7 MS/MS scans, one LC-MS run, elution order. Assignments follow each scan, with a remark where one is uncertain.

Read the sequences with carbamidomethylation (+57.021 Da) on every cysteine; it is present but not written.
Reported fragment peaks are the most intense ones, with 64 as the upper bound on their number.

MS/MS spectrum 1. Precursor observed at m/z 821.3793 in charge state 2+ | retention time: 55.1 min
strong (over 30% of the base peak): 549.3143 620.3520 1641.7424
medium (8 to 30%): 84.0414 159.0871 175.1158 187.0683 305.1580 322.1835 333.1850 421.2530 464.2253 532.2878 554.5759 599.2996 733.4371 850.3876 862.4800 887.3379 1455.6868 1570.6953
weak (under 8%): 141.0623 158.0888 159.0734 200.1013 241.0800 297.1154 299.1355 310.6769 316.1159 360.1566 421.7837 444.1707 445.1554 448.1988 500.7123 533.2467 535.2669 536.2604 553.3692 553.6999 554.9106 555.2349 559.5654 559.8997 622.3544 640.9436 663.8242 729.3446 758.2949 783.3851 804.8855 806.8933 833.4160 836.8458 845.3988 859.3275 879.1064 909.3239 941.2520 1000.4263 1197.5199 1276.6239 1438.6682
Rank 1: ADEEGQQEIAQVFR with a sodium ion in place of a proton (+21.982 Da); the site is not settled, probability 0.90
Protein match: Rubrerythrin (CPM_0888, A0A1N5UCG9)
Location: 33-46
Assigned peaks:
| m/z | ion |
|---|---|
| 159.0734 | a2 |
| 175.1158 | y1 |
| 187.0683 | b2 |
| 200.1013 | internal AQ |
| 305.1580 | y2-NH3 |
| 316.1159 | b3 |
| 322.1835 | y2 |
| 421.2530 | y3 |
| 444.1707 | internal EEGQ |
| 445.1554 | b4 |
| 532.2878 | y4-NH3 |
| 549.3143 | y4 |
| 599.2996 | y10^2 |
| 620.3520 | y5 |
| 663.8242 | y11^2 |
| 733.4371 | y6 |
| 758.2949 | b7 |
| 909.3239 | b8 |
| 1438.6682 | y12-NH3 |
| 1455.6868 | y12 |
| 1570.6953 | y13 |
| 1641.7424 | precursor |

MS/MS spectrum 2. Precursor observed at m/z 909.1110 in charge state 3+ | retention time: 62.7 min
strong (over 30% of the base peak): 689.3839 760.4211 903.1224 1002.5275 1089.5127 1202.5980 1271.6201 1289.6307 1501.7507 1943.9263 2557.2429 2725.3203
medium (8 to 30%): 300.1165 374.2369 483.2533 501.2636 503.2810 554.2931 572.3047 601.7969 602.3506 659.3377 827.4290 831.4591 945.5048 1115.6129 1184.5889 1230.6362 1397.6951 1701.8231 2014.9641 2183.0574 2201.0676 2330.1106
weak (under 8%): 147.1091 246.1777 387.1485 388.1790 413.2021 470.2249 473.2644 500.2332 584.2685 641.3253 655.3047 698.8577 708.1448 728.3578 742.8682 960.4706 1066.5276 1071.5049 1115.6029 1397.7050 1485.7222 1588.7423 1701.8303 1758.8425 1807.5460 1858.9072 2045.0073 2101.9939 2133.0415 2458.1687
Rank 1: no confident match

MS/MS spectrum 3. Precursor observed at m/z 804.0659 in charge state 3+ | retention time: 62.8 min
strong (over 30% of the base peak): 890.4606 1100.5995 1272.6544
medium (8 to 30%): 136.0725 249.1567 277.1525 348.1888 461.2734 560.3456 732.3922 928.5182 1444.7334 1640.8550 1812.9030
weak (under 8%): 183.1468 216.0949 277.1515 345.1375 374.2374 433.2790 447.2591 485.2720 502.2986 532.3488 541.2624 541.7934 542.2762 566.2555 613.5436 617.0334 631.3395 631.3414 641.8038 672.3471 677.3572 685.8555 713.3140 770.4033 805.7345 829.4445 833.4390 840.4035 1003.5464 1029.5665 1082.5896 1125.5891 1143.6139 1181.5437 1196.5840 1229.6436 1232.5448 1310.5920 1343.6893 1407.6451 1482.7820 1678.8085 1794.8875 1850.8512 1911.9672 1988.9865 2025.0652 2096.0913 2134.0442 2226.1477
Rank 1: unidentified

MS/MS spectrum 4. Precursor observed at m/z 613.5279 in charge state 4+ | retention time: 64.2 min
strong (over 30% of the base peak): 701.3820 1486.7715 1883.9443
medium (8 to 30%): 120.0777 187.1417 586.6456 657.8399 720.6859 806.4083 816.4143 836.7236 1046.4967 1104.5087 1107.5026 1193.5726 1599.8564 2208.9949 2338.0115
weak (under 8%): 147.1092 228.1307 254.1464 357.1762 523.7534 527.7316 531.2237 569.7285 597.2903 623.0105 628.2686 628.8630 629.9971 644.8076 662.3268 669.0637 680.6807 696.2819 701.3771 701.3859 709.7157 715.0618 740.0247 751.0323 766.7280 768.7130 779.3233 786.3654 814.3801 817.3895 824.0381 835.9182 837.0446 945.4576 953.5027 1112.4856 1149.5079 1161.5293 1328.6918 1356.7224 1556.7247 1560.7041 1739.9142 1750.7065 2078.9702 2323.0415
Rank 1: unassigned

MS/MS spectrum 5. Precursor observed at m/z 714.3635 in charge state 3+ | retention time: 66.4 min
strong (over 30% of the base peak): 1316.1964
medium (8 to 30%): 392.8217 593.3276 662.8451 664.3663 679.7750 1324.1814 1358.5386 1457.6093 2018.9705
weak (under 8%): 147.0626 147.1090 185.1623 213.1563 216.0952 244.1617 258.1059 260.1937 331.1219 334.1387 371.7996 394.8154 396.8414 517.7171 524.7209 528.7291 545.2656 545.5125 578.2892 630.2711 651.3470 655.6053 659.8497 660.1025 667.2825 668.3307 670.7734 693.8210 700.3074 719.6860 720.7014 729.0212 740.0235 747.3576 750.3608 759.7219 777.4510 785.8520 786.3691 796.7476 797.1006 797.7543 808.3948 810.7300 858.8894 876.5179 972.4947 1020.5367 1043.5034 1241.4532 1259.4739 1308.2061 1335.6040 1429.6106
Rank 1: no reliable match

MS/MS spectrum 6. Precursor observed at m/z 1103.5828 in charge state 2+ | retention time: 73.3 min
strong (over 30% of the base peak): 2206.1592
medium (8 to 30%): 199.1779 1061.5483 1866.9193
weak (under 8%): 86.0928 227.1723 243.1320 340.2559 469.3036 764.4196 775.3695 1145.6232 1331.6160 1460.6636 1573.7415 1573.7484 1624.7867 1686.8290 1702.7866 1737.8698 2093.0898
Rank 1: no peptide assigned

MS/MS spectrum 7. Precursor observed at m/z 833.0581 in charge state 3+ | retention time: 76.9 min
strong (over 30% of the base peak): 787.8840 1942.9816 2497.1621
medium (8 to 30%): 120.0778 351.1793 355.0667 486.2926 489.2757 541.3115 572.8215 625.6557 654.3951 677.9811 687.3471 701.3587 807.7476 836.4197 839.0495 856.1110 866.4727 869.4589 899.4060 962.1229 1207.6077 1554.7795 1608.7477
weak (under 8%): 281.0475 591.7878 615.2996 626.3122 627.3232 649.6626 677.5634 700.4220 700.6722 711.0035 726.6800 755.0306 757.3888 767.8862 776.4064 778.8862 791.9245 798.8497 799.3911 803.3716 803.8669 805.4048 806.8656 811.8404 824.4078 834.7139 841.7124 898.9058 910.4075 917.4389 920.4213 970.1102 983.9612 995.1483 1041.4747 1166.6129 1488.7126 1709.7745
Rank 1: FSSPELDLPVDGVMALSPDLNSR + a calcium ion in place of two protons (+37.947 Da) (site open), probability 0.40
Assigned peaks:
| m/z | ion |
|---|---|
| 120.0778 | immonium F |
| 351.1793 | y6^2 |
| 489.2757 | y4 |
| 701.3587 | y6 |
| 910.4075 | y17-NH3^2 |
| 1608.7477 | y15 |
| 1709.7745 | b16 |
| 2497.1621 | precursor |

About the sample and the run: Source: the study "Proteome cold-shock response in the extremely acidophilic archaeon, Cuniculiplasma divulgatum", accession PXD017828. Taxonomy: Cuniculiplasma divulgatum. Sample conditions: strain: S5 (JCM 30642T); material: cells; medium: modified DSMZ medium 88. Peptides were generated by digestion with trypsin.